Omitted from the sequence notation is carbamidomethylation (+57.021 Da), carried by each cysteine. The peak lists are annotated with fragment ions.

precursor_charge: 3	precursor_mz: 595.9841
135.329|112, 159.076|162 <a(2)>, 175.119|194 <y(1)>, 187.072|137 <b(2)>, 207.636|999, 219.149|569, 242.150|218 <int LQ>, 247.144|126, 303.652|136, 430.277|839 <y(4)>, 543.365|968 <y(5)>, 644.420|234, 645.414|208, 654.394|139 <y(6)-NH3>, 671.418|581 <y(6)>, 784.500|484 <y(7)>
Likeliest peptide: GEISNEDTGVLQLAALR (confidence 90%)
Modified residues: none; Elemental formula: C75H128N22O28; Calculated monoisotopic mass: 1784.9268 Da; Precursor error: +2.0 ppm; Matched intensity: 61%; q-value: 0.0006; Protein: D-3-phosphoglycerate dehydrogenase (RAM_08605, A0A9R0U723); Residues: 358-374; Taxon: Amycolatopsis mediterranei; Precursor neutral mass: 1784.930 Da

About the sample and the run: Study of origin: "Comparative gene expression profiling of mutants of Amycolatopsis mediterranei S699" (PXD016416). Organism: Amycolatopsis mediterranei S699. The sample: material: cells. The digest was prepared with trypsin. The experiment used Q Exactive as its mass spectrometer.